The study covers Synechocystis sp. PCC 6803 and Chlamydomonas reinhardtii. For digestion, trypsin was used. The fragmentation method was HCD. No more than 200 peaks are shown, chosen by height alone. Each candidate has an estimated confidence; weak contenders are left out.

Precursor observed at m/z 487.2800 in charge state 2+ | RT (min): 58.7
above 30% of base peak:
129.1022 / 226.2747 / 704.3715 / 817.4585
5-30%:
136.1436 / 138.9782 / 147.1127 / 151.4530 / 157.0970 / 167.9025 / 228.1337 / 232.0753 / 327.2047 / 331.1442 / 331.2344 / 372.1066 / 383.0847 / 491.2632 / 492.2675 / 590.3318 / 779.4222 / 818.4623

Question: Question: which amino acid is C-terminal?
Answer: It is lysine (K).

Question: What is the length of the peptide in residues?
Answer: Its length is 9 residues.

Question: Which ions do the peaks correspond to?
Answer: {"147.1127": "y1+ +K", "331.2344": "y3+ +AI", "491.2632": "y4+ +C(cam)", "590.3318": "y5+ +V", "704.3715": "y6+ +N", "817.4585": "y7+ +L", "157.0970": "b2+ +GV", "129.1022": "a2+", "228.1337": "LN internal", "232.0753": "C(cam)A internal", "327.2047": "VLN internal", "331.1442": "VC(cam)A internal", "492.2675": "y4+ isotope", "818.4623": "y7+ isotope"}

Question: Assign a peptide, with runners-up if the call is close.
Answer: GVLNVC(cam)AIK - almost certain, 99%

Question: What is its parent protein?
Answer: RuBisCO large subunit-binding protein subunit alpha, chloroplastic (Q42694, Chlamydomonas reinhardtii), residues 302 to 310 (other genes whose proteins hold it: 1).